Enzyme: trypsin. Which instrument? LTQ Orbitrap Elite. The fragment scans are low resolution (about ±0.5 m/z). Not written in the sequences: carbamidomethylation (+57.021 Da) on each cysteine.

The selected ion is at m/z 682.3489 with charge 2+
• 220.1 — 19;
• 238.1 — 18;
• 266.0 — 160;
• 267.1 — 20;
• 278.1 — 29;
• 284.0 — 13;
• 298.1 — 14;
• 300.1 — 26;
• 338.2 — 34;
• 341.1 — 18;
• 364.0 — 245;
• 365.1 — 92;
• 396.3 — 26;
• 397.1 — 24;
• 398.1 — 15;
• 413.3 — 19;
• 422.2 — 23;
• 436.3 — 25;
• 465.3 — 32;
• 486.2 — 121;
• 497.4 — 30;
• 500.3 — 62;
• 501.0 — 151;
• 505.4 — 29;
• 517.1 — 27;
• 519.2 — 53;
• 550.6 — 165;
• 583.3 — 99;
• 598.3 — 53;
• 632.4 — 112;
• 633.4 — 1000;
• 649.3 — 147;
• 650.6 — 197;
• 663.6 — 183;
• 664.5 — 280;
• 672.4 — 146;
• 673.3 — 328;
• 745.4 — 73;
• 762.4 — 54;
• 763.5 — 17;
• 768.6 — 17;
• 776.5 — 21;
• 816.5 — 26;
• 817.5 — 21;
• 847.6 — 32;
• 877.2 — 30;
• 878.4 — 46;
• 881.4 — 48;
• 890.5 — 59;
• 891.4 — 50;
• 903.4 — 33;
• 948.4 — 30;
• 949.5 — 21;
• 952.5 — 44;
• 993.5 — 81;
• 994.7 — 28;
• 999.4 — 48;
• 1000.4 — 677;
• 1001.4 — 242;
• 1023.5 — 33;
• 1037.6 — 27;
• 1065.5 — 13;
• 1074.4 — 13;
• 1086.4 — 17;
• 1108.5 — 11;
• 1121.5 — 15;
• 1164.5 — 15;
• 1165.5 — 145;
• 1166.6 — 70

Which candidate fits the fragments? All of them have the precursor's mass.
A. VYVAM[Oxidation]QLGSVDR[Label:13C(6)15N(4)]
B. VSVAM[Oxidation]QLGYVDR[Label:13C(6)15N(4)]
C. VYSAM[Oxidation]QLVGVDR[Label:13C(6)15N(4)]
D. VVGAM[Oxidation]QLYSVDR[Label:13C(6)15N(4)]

It is D, VVGAM[Oxidation]QLYSVDR[Label:13C(6)15N(4)]. Matched fragment ions of the b and y series: 4 for A, 3 for B, 2 for C and 12 for D.

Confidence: 99%
Labelled peaks: b3-18 = 238.1, y2 = 300.1, y4 = 486.2, y8^2 = 519.2, y10^2 = 583.3, y5 = 649.3, prec-18^2 = 673.3, y6-17 = 745.4, y6 = 762.4, y6 M+1 = 763.5, b8 = 878.4, y7 = 890.5, b9-17 = 948.4, b9-17 M+1 = 949.5, y8 = 1037.6, y10 = 1165.5, y10 M+1 = 1166.6